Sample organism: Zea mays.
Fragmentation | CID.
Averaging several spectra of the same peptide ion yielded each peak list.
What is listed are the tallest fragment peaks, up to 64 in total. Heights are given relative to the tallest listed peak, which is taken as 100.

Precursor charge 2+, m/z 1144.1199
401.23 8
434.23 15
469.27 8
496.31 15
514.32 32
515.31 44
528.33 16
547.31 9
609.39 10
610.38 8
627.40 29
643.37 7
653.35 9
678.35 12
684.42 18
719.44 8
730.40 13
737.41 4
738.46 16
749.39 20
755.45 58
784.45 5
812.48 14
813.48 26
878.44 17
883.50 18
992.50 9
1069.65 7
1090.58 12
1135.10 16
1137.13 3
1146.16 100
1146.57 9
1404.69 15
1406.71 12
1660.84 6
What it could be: {"VVTTLLGAGAN(deam)GAAVLEAMLTSAR": 0.99}
Modifications: deamidation on N11
Calculated monoisotopic mass: 2286.2253 Da
Matched intensity: 53%
Cleavages seen: 13 of 23
Peaks accounted for:
mz,ion
755.45,b8
514.32,b5
627.40,b6
749.39,y7
684.42,b7
883.50,b10
878.44,y8
1135.10,prec-H2O^2
496.31,b5-H2O
434.23,y4
1404.69,y14
812.48,b9
678.35,y6
1090.58,y10
609.39,b6-H2O
547.31,y5
401.23,b4
610.38,b6-H2O isotope
1660.84,y18